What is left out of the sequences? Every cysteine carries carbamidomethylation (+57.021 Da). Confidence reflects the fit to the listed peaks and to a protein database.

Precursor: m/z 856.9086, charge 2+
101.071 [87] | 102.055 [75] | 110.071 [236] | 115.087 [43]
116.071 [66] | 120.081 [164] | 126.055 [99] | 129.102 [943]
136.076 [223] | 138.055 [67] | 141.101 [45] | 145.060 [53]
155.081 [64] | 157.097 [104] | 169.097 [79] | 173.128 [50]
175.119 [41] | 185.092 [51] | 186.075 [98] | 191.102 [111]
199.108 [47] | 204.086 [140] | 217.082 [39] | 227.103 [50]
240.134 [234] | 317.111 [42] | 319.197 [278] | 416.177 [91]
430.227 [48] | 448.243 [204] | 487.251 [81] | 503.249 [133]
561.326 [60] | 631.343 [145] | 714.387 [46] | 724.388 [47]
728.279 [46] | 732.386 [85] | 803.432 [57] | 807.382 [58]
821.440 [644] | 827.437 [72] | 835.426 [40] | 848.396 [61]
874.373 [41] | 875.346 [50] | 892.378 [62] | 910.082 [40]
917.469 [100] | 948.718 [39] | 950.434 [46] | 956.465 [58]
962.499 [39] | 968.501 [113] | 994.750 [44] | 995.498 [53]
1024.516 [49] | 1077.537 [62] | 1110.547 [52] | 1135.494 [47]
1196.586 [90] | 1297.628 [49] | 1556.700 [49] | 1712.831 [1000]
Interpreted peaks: 191.102 -> y2 | 319.197 -> y3 | 448.243 -> y4 | 561.326 -> y5 | 724.388 -> y6 | 821.440 -> y7 | 968.501 -> y8 | 1196.586 -> y10 | 1297.628 -> y11 | 1556.700 -> y14 | 807.382 -> y15^2 | 157.097 -> b2 | 416.177 -> b5 | 892.378 -> b9 | 430.227 -> y4-H2O | 803.432 -> y7-H2O | 728.279 -> b8-NH3 | 874.373 -> b9-H2O | 875.346 -> b9-NH3 | 129.102 -> a2 | 848.396 -> p-NH3^2 | 145.060 -> internal GS | 217.082 -> internal DT | 317.111 -> internal GSGD | 503.249 -> internal PYLE | 631.343 -> internal PYLEK | 102.055 -> immonium E | 120.081 -> immonium F | 136.076 -> immonium Y
Best candidate: VGSGDTNNFPYLEKTA
Match probability: 0.99
Calculated mass: 1711.8053 Da
Precursor mass error: -1.6 ppm
Share of listed intensity explained: 54%
Bond coverage: 11 of 15
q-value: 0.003
Precursor neutral mass: 1711.803 Da
Stretches of unproven order: S3-D5, T15-A16

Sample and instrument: The sample under study is from Mus musculus. The digesting enzyme was trypsin. Recorded on Q Exactive.